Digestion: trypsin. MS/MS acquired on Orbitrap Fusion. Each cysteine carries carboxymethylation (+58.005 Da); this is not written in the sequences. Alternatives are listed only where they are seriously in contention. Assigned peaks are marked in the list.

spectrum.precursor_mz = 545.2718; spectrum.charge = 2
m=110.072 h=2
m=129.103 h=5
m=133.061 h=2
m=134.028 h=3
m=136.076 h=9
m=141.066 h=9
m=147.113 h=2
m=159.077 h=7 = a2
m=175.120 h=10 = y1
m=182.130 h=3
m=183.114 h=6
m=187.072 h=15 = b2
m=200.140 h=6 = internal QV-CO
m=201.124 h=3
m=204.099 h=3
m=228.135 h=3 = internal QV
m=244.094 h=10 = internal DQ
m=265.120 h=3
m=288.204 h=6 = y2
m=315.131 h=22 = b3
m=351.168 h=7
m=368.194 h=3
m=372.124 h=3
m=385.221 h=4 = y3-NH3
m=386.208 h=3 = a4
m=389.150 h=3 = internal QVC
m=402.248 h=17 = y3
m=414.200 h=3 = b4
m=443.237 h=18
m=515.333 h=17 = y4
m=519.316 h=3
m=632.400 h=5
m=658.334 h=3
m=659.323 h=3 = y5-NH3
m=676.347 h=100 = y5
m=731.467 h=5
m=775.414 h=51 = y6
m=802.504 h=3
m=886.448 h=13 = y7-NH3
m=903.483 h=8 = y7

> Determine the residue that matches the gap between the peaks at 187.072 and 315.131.
Delta = 128.059; match: glutamine (Q) (residue mass 128.059).

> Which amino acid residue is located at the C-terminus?
Arginine [R].

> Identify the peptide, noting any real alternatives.
1) ADQVCINLR (confidence 0.99)

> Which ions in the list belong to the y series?
y1, y2, y3, y4, y5, y6 and y7.

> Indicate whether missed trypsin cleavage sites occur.
No missed cleavages.

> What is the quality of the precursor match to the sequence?
Calculation gives m/z 545.2715, hence an error of +0.6 ppm.

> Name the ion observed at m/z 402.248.
It is y3 at m/z 402.248: the last 3 residues (NLR), charge 1+.